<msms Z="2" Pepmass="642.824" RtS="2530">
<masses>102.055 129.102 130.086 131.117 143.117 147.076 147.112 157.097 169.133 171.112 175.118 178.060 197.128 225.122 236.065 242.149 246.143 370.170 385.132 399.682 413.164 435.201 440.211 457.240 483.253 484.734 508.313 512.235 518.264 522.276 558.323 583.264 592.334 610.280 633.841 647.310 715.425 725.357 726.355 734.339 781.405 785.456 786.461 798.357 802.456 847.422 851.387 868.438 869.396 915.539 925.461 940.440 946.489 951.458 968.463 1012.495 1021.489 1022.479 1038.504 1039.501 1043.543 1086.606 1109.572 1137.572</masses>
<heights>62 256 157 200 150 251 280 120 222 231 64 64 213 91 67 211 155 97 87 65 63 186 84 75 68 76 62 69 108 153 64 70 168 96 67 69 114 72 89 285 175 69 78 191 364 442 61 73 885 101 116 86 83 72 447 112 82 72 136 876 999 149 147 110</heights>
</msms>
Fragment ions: 147.076 y2 +GA; 246.143 y3 +V; 457.240 b4; 798.357 b7 +PDE; 399.682 b7++; 869.396 b8 +A; 435.201 b8++; 968.463 b9 +V; 484.734 b9++; 1039.501 b10 +A; 440.211 b4-NH3; 851.387 b8-H2O; 1021.489 b10-H2O; 1022.479 b10-NH3; 242.149 internal AVA; 413.164 internal PDEA; 512.235 internal PDEAV; 102.055 immonium E
Sequence: KDVNPDEAVAVGA
ID confidence: high
Elemental formula: C54H89N15O21 | Monoisotopic mass: 1283.6357 Da | Matched intensity: 36% | Protein's organism: Vibrio cholerae | Precursor neutral mass: 1283.633 Da | Cleavage: one end was not made by the enzyme

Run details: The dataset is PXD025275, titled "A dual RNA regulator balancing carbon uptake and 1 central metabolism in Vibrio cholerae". Source organism: Vibrio cholerae O1 biovar El Tor str. N16961. Co-immunoprecipitation proteomics to identify proteins binding the small protein VcdP in Vibrio cholerae. Wild-type cells carrying an empty vector control or a SPA-tagged VcdP over-expression plasmid were pulled down with anti-FLAG antibody, in three replicates each. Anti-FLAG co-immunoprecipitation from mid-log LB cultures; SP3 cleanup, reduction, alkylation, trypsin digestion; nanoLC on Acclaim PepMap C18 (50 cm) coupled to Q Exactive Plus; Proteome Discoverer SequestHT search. Sample conditions: material: cell lysate immunoprecipitate; genotype: wild type with SPA-tagged vcdP over-expression plasmid; treatment: anti-FLAG pull-down; medium: LB; time: mid-log phase. Proteolysis was carried out with trypsin. The instrument in this experiment was Q Exactive Plus; ions were fragmented by HCD.